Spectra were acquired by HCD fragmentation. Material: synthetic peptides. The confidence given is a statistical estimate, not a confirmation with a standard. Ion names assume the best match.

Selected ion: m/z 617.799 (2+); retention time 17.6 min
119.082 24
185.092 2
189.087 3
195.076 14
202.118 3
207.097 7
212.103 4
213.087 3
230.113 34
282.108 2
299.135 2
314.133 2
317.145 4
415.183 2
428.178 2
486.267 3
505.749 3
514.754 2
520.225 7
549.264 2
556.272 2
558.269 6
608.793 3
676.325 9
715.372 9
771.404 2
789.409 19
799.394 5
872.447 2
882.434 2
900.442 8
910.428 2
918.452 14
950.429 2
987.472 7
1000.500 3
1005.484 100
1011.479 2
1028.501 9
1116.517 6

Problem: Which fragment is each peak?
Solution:
* 207.097 = y2 +TS
* 520.225 = y5 +PSE
* 676.325 = y6 +R
* 789.409 = y7 +L
* 918.452 = y8 +E
* 1005.484 = y9 +S
* 230.113 = b2 +TQ
* 317.145 = b3 +S
* 715.372 = b6 +ELR
* 1028.501 = b9 +PSE
* 514.754 = b9^2
* 189.087 = y2-18
* 771.404 = y7-18
* 900.442 = y8-18
* 987.472 = y9-18
* 1116.517 = y10-17
* 558.269 = y10-18^2
* 212.103 = b2-18
* 213.087 = b2-17
* 299.135 = b3-18
* 428.178 = b4-18
* 882.434 = b8-17
* 1011.479 = b9-17
* 505.749 = b9-18^2
* 556.272 = b10-18^2
* 202.118 = a2
* 1000.500 = a9
* 608.793 = prec-18^2
* 185.092 = int PS
* 314.133 = int PSE
* 415.183 = int PSET
* 486.267 = int SELR

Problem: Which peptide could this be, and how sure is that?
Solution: TQSELRPSETS
Confidence: very strong, 99%

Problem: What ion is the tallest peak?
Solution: m/z 1005.484 is due to y9, that is, the last 9 residues (SELRPSETS), charge 1+.

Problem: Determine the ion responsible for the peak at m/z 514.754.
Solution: m/z 514.754 is assigned as b9^2, that is, the first 9 residues (TQSELRPSE), charge 2+.

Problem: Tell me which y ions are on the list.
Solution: y2, y5, y6, y7, y8 and y9.